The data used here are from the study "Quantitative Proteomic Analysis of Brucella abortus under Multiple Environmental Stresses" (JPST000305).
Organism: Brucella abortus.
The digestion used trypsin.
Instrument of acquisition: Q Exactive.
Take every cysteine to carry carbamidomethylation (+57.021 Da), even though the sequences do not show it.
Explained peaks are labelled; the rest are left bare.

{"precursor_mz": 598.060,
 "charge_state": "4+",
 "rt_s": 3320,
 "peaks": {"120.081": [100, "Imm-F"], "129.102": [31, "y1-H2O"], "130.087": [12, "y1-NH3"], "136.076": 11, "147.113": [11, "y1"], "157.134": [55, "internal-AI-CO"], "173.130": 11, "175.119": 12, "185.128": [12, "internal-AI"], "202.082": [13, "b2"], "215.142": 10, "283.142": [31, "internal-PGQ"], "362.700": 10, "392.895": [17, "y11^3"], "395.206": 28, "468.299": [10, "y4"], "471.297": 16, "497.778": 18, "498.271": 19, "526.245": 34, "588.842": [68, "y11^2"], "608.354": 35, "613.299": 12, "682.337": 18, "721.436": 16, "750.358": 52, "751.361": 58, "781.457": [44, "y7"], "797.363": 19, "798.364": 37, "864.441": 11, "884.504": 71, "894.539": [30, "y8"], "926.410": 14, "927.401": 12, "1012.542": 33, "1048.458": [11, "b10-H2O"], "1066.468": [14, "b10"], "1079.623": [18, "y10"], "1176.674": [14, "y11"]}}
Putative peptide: SNTPHTLGEEFPGQLEAIHALK
Est. probability: 90%
Modified residues: none | Molecular formula: C106H165N29O34 | Monoisotopic mass: 2388.2074 Da | Explained intensity: 47% | Bond coverage: 8 of 21 | Protein: DUF465 domain-containing protein (BruAb2_0170, Q579S0) | Protein positions: 2-23 | Species: Brucella abortus | Precursor neutral mass: 2388.211 Da | Residues whose order the peaks leave open: S1-N2, T3-E10, G13-Q14, E16-I18, H19-L21
Likely interfering peptide: HPPFAAEIEDGVMYGR, charge 3, m/z 596.95; its peaks: y1 175.12, y3 395.21, y4 526.25, y6 682.34, b7 750.36, y7 797.36, y8 926.41